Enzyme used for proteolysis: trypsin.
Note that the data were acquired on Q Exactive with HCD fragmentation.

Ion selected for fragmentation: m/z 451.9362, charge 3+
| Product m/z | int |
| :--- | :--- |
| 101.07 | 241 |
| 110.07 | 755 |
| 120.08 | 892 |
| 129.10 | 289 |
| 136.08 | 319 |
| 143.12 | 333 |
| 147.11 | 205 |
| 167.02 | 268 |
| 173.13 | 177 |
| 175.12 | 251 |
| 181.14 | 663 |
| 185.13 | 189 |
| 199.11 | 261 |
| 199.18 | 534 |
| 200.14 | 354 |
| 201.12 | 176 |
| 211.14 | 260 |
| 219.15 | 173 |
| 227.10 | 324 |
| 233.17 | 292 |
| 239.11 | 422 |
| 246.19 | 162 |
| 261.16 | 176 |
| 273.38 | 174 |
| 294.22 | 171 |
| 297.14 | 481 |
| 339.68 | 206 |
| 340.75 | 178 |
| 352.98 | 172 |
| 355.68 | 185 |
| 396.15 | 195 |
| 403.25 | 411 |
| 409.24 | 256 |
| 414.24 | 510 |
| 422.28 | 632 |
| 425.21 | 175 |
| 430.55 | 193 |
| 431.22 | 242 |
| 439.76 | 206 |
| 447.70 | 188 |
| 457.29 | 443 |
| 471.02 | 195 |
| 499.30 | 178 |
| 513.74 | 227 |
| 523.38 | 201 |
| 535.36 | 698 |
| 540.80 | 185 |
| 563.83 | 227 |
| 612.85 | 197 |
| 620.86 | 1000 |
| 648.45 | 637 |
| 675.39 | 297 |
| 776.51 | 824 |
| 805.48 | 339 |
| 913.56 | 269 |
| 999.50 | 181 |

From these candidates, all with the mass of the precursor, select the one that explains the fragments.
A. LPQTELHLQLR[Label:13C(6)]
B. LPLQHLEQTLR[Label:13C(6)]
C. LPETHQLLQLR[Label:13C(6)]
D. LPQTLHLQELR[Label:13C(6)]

Option C: LPETHQLLQLR[Label:13C(6)].

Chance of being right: 99%
Peak identities:
101.07	immonium Q
110.07	immonium H
181.14	y1
211.14	b2
294.22	y2
414.24	y10³⁺
422.28	y3
457.29	y7²⁺
499.30	y8-NH3²⁺
535.36	y4
620.86	y10²⁺
648.45	y5
776.51	y6
913.56	y7